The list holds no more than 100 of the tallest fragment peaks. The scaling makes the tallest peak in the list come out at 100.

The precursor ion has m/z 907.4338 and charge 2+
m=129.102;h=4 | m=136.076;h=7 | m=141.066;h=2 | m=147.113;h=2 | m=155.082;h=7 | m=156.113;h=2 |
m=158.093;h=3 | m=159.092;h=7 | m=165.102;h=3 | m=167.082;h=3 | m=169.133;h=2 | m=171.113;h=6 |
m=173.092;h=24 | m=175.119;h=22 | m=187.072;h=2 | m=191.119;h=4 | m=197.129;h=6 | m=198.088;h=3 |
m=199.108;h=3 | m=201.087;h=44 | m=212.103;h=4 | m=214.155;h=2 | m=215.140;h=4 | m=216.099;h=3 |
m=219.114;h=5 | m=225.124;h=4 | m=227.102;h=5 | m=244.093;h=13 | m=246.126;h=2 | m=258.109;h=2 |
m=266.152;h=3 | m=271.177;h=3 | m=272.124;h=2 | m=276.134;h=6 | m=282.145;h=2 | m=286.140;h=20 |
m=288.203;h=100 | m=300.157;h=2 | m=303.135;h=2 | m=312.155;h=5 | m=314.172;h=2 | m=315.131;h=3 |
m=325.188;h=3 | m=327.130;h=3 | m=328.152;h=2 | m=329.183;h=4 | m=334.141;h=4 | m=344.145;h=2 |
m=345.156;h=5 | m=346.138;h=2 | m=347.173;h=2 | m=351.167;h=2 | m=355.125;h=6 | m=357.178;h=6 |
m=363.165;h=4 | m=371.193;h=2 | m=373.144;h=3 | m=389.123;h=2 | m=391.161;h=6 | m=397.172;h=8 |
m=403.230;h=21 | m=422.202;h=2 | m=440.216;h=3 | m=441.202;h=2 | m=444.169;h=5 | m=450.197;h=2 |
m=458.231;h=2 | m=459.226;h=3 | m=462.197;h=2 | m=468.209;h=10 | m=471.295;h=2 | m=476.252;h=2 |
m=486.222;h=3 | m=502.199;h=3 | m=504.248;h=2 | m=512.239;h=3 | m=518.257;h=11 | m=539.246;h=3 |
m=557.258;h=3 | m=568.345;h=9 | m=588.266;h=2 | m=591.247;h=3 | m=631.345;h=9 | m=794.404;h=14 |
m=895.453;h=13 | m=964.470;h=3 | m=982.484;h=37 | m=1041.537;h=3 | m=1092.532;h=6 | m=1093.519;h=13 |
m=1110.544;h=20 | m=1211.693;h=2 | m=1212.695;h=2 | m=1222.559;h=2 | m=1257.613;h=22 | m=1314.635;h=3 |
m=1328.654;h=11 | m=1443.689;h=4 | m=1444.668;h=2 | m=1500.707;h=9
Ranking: none found
Precursor neutral mass: 1812.853 Da

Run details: Cleaved with trypsin. Measured on Q Exactive (HCD).